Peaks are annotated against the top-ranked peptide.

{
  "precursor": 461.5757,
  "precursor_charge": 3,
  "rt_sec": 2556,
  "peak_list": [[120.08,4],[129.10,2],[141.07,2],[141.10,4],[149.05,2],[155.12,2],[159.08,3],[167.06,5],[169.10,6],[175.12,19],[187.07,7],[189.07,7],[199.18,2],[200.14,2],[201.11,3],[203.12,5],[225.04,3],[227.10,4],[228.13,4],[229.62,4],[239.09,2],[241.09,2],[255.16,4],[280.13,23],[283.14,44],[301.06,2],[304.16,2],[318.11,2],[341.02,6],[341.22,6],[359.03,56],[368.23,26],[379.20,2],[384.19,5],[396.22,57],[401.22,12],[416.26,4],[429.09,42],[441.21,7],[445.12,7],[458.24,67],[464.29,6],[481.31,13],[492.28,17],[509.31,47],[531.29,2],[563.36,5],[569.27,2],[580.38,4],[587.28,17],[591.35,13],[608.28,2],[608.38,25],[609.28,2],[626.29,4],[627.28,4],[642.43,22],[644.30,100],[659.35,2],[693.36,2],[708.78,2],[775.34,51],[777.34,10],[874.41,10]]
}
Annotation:
644.30 y6
458.24 y4
396.22 b4
775.34 y7
509.31 b5
283.14 b3
368.23 a4
608.38 b6
175.12 y1
492.28 b5-NH3
587.28 y5
481.31 a5
591.35 b6-NH3
401.22 y3
874.41 y8
187.07 internal GE
189.07 internal MG
441.21 y4-NH3
169.10 b2
341.22 internal NIL
384.19 y3-NH3
580.38 a6
627.28 y6-NH3
626.29 y6-H2O
228.13 internal NI
229.62 y4(2+)
141.10 a2
227.10 internal PE
201.11 y3(2+)
159.08 internal GE-CO
200.14 internal NI-CO
304.16 y2
318.11 internal MGE
379.20 b4-NH3
569.27 y5-H2O
Proposed sequence: PANILVMGEGPER
Conf.: secure, 99%
PTMs: none; Molecular formula: C59H99N17O19S; Matched intensity: 73%; Precursor neutral mass: 1381.705 Da

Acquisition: Species of origin: Homo sapiens. The proteins were cleaved with trypsin. Acquired with HCD fragmentation.